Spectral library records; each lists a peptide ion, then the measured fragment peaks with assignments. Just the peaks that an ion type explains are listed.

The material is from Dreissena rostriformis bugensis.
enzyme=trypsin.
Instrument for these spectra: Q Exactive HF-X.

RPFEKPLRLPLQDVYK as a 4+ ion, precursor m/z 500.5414
129.1021/999[y1-H2O]  136.0755/426[immonium Y]  671.3967/375[y11++]  147.1126/352[y1]  795.9586/338[b13++]  530.2711/304[b4]  401.2260/281[b3]  120.0809/263[immonium F]  310.1763/231[y2]  130.0863/231[y1-NH3]
374.2021/201[y6-H2O++]  502.2761/196[a4]  383.2139/154[y6++]  658.3643/142[b5]  530.9739/108[b13+++]  254.1592/102[b2]  409.2442/101[y3]
ID confidence: near certain, 99%

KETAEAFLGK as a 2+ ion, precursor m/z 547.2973
129.1024/999[y1-H2O]  204.1345/355[y2]  147.1128/254[y1]  836.4513/231[y8]  102.0554/202[immonium E]  120.0808/179[immonium F]  317.2180/174[y3]  240.1349/170[b2-H2O]  965.4957/149[y9]  130.0867/130[y1-NH3]
777.3749/101[b7]  464.2868/95[y4]  538.7887/94[precursor-NH3++]  186.1240/87[y2-H2O]
ID confidence: near certain, 99%